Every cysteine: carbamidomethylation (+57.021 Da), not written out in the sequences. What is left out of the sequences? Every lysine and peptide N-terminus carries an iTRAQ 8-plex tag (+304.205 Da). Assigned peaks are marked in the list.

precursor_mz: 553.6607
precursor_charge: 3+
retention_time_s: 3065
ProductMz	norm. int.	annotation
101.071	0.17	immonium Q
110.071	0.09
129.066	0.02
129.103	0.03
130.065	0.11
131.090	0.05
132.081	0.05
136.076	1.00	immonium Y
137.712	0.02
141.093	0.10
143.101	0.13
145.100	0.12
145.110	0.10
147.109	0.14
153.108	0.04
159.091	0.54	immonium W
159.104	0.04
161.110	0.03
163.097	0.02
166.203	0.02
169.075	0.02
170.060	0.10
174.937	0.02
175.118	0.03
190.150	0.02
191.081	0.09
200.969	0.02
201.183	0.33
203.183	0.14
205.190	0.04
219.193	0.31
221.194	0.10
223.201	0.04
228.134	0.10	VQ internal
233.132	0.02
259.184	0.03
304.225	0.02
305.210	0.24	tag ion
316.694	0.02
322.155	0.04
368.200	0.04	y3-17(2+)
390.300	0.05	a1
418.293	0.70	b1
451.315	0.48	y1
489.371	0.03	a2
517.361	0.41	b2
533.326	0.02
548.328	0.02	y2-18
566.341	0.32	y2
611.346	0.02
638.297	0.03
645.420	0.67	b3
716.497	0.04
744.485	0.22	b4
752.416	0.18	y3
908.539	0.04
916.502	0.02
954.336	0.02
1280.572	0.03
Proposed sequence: IVQVYWDK
Assignment confidence: 99%
Molecular formula: C65[13C]14H123N17[15N]2O19 | Theoretical neutral mass: 1657.9653 Da | Precursor mass error: -3.0 ppm | Bonds covered: 7 of 7 | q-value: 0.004

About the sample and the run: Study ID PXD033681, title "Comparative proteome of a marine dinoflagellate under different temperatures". Sample species: Prorocentrum donghaiense. The study asks how temperature changes the proteome of the marine dinoflagellate Prorocentrum donghaiense. Cultures were acclimated semi-continuously at 19, 22, 25 and 28 °C, and two biological replicates per temperature were combined in one iTRAQ 8-plex set that was fractionated before LC-MS/MS. Experimental condition: material: cells; medium: K medium in filtered seawater (30 psu); itraq mix: 19, 22, 25 and 28 °C, two biological replicates each. Enzymatic digestion was performed using trypsin. Acquired on Q Exactive with HCD.